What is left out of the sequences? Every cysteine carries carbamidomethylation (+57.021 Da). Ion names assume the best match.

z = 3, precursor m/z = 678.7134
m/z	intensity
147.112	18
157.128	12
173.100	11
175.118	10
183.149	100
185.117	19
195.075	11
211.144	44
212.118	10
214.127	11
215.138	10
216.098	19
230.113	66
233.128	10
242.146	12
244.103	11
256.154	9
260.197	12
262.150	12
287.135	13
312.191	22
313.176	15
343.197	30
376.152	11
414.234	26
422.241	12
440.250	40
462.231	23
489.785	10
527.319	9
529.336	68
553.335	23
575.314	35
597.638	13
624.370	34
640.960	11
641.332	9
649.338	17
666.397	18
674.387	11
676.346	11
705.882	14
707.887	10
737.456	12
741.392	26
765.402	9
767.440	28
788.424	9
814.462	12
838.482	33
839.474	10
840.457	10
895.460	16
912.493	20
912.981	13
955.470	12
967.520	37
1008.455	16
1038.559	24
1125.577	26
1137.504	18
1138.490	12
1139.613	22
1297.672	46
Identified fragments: 147.11 -> y1+, 183.15 -> a2+, 211.14 -> b2+, 215.14 -> int. IT, 230.11 -> int. TQ, 260.20 -> y2+, 312.19 -> b3+, 343.20 -> int. ITQ, 414.23 -> int. TQIA, 422.24 -> b4-H2O+, 440.25 -> b4+, 529.34 -> y5+, 553.34 -> b5+, 624.37 -> b6+, 649.34 -> y13++, 666.40 -> y6+, 705.88 -> y14++, 737.46 -> b7+, 741.39 -> y15++, 767.44 -> y7+, 838.48 -> y8+, 912.49 -> y18++, 967.52 -> y9+, 1038.56 -> y10+, 1139.61 -> y11+, 1297.67 -> y13+
Peptide call: PITQIAIGTTAEATHPTALK
How sure: confident, 99%
Also possible: none in contention
Modifications: none
Molecular formula: C90H152N24O29
Order not fixed by the main ion series: P1-I2, G8-T9, P16-A18

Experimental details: Species sampled: Musa AAB Group. enzyme=trypsin. Measurements were performed with Q Exactive as the instrument.